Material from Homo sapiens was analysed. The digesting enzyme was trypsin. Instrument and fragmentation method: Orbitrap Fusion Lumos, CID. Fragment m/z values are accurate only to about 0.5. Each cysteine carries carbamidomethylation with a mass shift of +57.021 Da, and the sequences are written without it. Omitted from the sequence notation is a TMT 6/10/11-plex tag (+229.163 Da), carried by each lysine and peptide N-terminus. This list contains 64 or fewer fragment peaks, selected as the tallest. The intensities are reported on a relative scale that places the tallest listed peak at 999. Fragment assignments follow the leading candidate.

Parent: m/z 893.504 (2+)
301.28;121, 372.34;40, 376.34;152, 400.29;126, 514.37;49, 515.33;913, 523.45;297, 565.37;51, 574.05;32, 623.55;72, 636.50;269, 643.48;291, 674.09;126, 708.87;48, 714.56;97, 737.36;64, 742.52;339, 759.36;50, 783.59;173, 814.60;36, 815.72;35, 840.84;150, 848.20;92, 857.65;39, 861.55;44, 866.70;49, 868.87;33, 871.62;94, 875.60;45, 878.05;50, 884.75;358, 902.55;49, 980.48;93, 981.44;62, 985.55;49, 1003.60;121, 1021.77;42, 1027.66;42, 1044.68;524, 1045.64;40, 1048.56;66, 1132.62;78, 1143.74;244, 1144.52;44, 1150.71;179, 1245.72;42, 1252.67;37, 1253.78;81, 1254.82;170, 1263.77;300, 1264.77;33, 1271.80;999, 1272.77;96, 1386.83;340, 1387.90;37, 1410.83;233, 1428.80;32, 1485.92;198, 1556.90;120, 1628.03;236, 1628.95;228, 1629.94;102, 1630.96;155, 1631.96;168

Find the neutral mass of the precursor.
The calculation (m/z − 1.00728) × 2 returns 1784.993 Da.

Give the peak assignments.
376.34 is y1 +K, 523.45 is y2 +F, 636.50 is y3 +L, 783.59 is y4 +F, 1044.68 is y6 +CT, 1143.74 is y7 +V, 1271.80 is y8 +Q, 1386.83 is y9 +D, 1485.92 is y10 +V, 301.28 is b1 +A, 400.29 is b2 +V, 515.33 is b3 +D, 643.48 is b4 +Q, 742.52 is b5 +V, 902.55 is b6 +C, 1003.60 is b7 +T, 1150.71 is b8 +F, 1263.77 is b9 +L, 1410.83 is b10 +F, 866.70 is y5-H2O, 1027.66 is y6-NH3, 1253.78 is y8-H2O, 1254.82 is y8-NH3, 985.55 is b7-H2O, 1132.62 is b8-H2O, 1245.72 is b9-H2O, 372.34 is a2, 714.56 is a5, 1045.64 is y6 isotope, 1264.77 is b9 isotope, 1272.77 is y8 isotope, 1387.90 is y9 isotope

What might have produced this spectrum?
AVDQVCTFLFK
Est. probability: 0.99

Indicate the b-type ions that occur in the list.
b1, b2, b3, b4, b5, b6, b7, b8, b9 and b10.